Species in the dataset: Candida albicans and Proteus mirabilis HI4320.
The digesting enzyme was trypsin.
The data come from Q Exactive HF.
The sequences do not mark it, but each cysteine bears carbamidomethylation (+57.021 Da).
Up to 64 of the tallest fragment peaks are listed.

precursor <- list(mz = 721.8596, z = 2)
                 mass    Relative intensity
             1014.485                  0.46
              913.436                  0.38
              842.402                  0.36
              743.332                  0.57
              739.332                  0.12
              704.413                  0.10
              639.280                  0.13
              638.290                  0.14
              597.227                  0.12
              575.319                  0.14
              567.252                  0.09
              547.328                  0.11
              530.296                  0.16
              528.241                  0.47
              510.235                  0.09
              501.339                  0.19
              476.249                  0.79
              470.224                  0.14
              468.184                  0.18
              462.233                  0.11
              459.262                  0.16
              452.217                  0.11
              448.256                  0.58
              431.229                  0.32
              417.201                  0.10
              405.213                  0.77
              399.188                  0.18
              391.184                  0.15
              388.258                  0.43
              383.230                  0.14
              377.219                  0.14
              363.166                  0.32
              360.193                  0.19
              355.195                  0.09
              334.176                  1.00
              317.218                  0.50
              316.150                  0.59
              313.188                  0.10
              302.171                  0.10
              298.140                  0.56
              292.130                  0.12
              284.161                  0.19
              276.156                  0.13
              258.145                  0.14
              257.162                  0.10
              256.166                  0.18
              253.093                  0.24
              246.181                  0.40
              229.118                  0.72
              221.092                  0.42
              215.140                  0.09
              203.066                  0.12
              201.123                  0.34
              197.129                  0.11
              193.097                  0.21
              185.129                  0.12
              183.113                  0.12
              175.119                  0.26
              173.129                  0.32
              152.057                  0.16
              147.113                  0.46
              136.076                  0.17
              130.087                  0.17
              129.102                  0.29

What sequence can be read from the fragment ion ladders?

The neutral mass is 1441.705 Da for the 2+ precursor at m/z 721.8596.

y series from the C-terminal end, starting value H2O + H+ (19.018):
y1 147.113: +128.095 = K
y2 276.156: +129.043 = E
y3 391.184: +115.028 = D
y4 528.241: +137.057 = H
y6 743.332: +215.091 = possibly N + T, or Q + S
y7 842.402: +99.070 = V
y8 913.436: +71.034 = A
y9 1014.485: +101.049 = T
From the last y ion to the intact peptide (MH+): 428.23 = a gap of unknown composition

The b series is read from the N-terminus and starts from a proton (1.007):
b2 229.118: +228.111 = possibly D + L/I, or E + V, or M + P
b3 316.150: +87.032 = S

The complement of y 1014.485 lies 113.08 from b 316.150: L/I

Result: (228.111 Da)SLTAV(215.091 Da)HDEK, incomplete where a mass is shown. Any L could be I.

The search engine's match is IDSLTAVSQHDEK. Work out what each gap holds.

Gap 228.111 -> ID (228.111)
Gap 215.091 -> SQ (215.091)
Calculated mass 1441.705 Da; observed 1441.705 Da.

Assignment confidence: 99%
Labelled peaks: 147.113 y1 | 276.156 y2 | 391.184 y3 | 528.241 y4 | 743.332 y6 | 842.402 y7 | 913.436 y8 | 1014.485 y9 | 229.118 b2 | 316.150 b3 | 129.102 y1-H2O | 130.087 y1-NH3 | 258.145 y2-H2O | 510.235 y4-H2O | 638.290 y5-H2O | 363.166 y6-H2O++ | 298.140 b3-H2O | 201.123 a2 | 284.161 internal SLT-H2O | 302.171 internal SLT | 417.201 internal DSLT | 468.184 internal SQHD